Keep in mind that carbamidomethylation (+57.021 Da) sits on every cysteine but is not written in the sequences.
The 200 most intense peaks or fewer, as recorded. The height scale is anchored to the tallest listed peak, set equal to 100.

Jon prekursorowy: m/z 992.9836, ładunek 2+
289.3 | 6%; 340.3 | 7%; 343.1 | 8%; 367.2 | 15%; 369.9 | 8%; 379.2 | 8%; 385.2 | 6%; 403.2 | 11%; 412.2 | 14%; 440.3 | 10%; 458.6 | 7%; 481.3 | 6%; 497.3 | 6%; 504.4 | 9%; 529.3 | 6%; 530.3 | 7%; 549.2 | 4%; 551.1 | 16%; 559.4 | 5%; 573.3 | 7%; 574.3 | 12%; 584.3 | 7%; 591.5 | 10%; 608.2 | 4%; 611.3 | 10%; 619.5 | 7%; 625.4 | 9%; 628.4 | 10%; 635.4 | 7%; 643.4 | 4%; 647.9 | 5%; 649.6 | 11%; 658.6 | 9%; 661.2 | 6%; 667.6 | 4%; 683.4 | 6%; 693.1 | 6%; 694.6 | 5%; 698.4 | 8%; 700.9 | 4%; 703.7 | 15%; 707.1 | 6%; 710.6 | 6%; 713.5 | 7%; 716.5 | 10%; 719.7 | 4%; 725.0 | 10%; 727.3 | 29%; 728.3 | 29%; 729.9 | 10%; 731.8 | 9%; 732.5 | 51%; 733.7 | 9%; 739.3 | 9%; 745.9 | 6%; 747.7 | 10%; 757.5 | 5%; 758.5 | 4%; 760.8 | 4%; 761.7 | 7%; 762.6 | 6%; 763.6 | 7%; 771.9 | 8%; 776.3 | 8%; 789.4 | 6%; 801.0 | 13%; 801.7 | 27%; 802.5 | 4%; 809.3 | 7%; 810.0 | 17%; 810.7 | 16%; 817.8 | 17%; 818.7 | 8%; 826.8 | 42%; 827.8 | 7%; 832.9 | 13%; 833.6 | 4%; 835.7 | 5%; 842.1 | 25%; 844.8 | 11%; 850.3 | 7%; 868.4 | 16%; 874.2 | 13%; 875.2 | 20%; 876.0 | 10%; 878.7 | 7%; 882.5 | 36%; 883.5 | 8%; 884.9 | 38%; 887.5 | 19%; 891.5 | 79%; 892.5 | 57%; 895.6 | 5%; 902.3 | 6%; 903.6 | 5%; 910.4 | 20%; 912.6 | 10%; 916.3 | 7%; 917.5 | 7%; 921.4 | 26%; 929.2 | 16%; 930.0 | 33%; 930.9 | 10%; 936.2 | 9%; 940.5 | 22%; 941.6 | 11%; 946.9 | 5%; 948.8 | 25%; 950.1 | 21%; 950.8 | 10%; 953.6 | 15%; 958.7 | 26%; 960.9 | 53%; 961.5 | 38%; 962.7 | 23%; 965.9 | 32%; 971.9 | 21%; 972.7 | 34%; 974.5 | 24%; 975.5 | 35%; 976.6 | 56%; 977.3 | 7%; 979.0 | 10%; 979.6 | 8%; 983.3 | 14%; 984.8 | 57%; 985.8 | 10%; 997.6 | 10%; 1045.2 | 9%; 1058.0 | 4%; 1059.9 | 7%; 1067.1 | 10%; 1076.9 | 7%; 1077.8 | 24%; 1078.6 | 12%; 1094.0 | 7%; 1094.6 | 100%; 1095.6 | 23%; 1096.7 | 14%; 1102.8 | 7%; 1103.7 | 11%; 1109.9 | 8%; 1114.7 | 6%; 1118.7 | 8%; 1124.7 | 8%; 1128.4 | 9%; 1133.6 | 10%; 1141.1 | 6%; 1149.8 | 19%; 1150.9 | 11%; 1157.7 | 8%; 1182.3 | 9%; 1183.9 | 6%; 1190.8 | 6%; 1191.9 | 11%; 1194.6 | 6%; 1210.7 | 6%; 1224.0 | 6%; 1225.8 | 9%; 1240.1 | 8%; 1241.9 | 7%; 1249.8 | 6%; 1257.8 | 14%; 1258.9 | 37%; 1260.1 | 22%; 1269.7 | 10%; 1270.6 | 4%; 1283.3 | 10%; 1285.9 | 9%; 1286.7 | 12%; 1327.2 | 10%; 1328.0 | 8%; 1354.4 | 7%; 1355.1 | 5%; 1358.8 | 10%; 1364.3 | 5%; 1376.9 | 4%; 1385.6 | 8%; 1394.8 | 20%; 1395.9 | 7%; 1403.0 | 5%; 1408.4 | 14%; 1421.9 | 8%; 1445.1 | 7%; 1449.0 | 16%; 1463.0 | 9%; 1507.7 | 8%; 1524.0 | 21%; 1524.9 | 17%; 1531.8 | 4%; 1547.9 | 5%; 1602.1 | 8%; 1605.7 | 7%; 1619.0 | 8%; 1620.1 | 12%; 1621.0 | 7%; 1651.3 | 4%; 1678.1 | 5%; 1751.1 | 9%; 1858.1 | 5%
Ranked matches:
#1 AYVKEHYPNGVCTVYGK | almost certain
Monoisotopic mass: 1983.9513 Da
Mass error: +0.7 ppm
Bonds covered: 7 of 16
Protein match: F-actin-capping protein subunit alpha-2 (Capza2, P47754)
Protein positions: 130-146
Taxon: Mus musculus
Residues whose order the peaks leave open: A1-Y2, V3-E5, N9-V11, C12-V14, Y15-K17
Ions assigned: [(1094.6, "y10"), (891.5, "b7"), (892.5, "b7+i"), (826.8, "y14^2 or y7"), (1258.9, "b11"), (727.3, "y6"), (1095.6, "y10+i"), (1394.8, "y12"), (367.2, "y3"), (1257.8, "y11"), (574.3, "b5-NH3"), (997.6, "y9"), (591.5, "b5"), (1751.1, "y15"), (1619.0, "b14"), (1395.9, "y12+i"), (573.3, "b5-H2O")]

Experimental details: Taxon: Mus musculus. Conditions of this sample: strain: 4T1; material: extracellular vesicles; treatment: paclitaxel; time: 72 h; medium: EV-depleted medium with 5% FBS. Tandem mass spectra were obtained on LTQ Orbitrap Elite. The fragment scans are low resolution (about ±0.5 m/z).